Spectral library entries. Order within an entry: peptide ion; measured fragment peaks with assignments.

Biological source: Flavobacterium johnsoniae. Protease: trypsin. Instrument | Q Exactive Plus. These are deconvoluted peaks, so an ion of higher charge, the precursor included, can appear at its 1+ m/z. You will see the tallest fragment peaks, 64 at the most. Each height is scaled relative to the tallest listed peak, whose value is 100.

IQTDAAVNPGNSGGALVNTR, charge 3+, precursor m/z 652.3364
136.075 21
138.055 17
138.091 7
147.112 7
149.045 8
153.066 10
155.082 6
167.055 18
175.118 13 y1+
181.061 39
221.084 9
225.043 10
225.123 8 b2-NH3+
235.107 5
239.094 27
242.150 13 b2+
244.165 8
260.041 25
269.125 11 int. NPG
272.161 9
285.009 10
299.061 16
341.018 5
344.975 6
351.049 8
355.069 72
359.026 100
359.156 6 int. TDAA
381.212 8
390.209 8 y3+
415.036 18
418.994 6
429.088 14
430.090 22
432.217 10
458.225 6 b4+
460.950 12
475.002 11
478.959 5
487.215 5
489.284 8 y4+
530.752 5
531.288 12
549.022 5
554.275 20
582.771 7
600.303 7 b6+
602.364 17 y5+
730.421 16 y7+
751.374 33
787.443 38 y8+
874.474 30 y9+
880.422 8
977.470 42
988.510 28 y10+
1045.534 7 y11+
1060.503 25
1124.508 29
1125.540 16
1125.568 18 y12-NH3+
1142.586 13
1142.594 39 y12+
1223.558 16
1240.565 19
Certainty: very strong, 99%